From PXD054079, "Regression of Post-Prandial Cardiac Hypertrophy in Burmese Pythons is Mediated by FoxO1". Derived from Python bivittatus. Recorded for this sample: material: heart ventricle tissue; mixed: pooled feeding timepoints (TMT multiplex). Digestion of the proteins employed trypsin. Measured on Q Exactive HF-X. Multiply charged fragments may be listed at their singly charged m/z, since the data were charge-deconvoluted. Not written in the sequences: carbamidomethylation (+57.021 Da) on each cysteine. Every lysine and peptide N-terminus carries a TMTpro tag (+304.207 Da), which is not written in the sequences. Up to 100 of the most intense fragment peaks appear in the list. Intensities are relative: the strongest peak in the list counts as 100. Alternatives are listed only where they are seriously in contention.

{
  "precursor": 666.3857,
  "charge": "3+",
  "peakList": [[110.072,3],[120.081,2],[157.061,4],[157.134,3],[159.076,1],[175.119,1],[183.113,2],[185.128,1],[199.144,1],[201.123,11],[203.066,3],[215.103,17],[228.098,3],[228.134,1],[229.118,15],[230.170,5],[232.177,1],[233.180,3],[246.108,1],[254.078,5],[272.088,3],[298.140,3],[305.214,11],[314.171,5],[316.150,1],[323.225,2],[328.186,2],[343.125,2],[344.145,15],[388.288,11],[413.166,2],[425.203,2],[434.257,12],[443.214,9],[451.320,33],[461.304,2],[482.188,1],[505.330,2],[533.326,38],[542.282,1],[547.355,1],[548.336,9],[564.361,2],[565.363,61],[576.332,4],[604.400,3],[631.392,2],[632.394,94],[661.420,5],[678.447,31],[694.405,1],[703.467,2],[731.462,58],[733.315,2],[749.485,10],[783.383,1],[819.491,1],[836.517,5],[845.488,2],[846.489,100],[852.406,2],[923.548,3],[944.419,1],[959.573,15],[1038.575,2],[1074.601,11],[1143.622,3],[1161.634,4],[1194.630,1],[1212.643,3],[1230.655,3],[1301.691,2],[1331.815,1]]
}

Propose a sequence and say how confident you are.
1. EVVVDLDSSALNK - almost certain

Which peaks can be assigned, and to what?
- 157.134: internal-AL-CO
- 159.076: internal-SA
- 185.128: internal-AL
- 199.144: internal-VV
- 201.123: internal-DL-CO
- 203.066: internal-DS
- 215.103: internal-VD
- 228.098: internal-SSA-H2O
- 228.134: internal-LN
- 229.118: internal-DL
- 246.108: internal-SSA
- 298.140: internal-LDS-H2O
- 305.214: intact tag
- 314.171: internal-VVD
- 316.150: internal-LDS
- 328.186: internal-VDL
- 344.145: internal-DLD
- 434.257: b1
- 443.214: internal-VDLD
- 451.320: y1
- 505.330: a2
- 533.326: b2
- 547.355: y2-H2O
- 548.336: y2-NH3
- 565.363: y2
- 576.332: y8++
- 604.400: a3
- 632.394: b3
- 661.420: y3-NH3
- 678.447: y3
- 703.467: a4
- 731.462: b4
- 749.485: y4
- 819.491: y5-NH3
- 836.517: y5
- 846.489: b5
- 923.548: y6
- 959.573: b6
- 1038.575: y7
- 1074.601: b7
- 1143.622: b8-H2O
- 1161.634: b8
- 1230.655: b9-H2O
- 1301.691: b10-H2O

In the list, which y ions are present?
y1, y2, y3, y4, y5, y6, y7 and y8.

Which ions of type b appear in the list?
b1, b2, b3, b4, b5, b6, b7 and b8.

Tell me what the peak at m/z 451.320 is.
m/z 451.320 = y1; the last residue (K), charge 1+.